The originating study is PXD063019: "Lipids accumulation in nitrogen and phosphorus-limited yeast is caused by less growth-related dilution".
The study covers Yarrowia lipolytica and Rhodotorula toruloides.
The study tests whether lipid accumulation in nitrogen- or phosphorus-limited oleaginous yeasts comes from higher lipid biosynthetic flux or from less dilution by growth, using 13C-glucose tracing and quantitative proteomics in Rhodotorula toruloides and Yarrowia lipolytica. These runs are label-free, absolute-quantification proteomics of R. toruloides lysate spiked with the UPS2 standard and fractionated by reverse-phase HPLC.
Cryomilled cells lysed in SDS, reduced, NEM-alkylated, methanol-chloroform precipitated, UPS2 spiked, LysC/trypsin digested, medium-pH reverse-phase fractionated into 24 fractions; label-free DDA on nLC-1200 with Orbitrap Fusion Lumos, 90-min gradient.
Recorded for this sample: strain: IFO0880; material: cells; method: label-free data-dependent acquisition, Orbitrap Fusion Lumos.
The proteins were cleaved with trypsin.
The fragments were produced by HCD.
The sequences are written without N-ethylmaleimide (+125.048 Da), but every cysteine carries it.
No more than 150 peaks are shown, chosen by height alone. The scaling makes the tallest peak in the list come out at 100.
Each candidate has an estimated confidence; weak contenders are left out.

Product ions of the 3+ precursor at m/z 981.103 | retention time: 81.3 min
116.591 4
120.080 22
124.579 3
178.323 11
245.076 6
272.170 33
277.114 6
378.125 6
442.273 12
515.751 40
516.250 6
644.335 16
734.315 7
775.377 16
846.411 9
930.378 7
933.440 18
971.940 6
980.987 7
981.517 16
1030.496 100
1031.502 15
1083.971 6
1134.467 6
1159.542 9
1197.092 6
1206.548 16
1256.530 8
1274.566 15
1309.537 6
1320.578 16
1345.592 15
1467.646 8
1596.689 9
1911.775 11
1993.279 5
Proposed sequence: DDFASLSGHYLNFEADEPSAMSDAVPR - almost certain
Modified residues: none; Explained intensity: 83%; Bond coverage: 15 of 26; Observed mass: 2940.287 Da
Marked peaks: 120.080 = imm F, 245.076 = int DE, 272.170 = y2, 378.125 = b3, 442.273 = y4, 515.751 = y10++, 516.250 = y10++ isotope, 644.335 = y6, 734.315 = b13++, 775.377 = y7, 846.411 = y8, 930.378 = b9, 933.440 = y9, 1030.496 = y10, 1031.502 = y10 isotope, 1083.971 = b20++, 1159.542 = y11, 1206.548 = b11, 1274.566 = y12, 1320.578 = b12, 1345.592 = y13, 1467.646 = b13, 1596.689 = b14, 1911.775 = b17